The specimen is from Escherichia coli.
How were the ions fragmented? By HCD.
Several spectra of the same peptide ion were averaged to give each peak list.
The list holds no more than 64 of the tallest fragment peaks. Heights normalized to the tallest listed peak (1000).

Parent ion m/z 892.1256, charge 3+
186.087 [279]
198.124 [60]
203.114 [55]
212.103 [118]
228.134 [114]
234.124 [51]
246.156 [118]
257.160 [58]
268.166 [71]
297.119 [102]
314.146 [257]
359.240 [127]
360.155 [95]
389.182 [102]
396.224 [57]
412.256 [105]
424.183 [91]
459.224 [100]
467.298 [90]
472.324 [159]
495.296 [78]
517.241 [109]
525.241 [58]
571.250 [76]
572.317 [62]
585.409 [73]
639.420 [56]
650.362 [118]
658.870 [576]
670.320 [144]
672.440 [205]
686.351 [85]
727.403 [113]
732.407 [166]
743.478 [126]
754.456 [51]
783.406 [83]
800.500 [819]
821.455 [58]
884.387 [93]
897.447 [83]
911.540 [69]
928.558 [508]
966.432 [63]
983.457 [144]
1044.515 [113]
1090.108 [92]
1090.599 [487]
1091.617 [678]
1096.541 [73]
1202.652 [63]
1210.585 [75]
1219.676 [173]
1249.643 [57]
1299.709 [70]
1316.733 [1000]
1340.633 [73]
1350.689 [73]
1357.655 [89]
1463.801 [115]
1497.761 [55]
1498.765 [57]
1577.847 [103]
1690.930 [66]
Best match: GQQPNPDFVLN(deam)FPQYQGASILLAR (0.99)
Formula: C122H184N32O36 | Monoisotopic mass: 2673.3551 Da | Explained intensity: 73% | Cleavages seen: 18 of 23 | From protein: 3-isopropylmalate dehydratase small subunit (leuD, P30126) | Protein positions: 54-77 | Protein's organism: Escherichia coli
Peak assignments:
y2: 246.156
y3: 359.240
y4: 472.324
y5: 585.409
y6: 672.440
y7: 743.478
y8: 800.500
y9: 928.558
y10: 1091.617
y11: 1219.676
y12: 1316.733
y12²⁺: 658.870
y13: 1463.801
y13²⁺: 732.407
b2: 186.087
b3: 314.146
b5: 525.241
b8: 884.387
b9: 983.457
b10: 1096.541
y11-NH3: 1202.652
y12-NH3: 1299.709
y12-NH3²⁺: 650.362
b3-NH3: 297.119
b9-NH3: 966.432
b12-H2O: 1340.633
internal PN: 212.103
internal PDF: 360.155
internal PQY: 389.182
internal PNPD: 424.183
internal PDFV: 459.224
internal PQYQ: 517.241
internal PNPDF: 571.250
internal PNPDFV: 670.320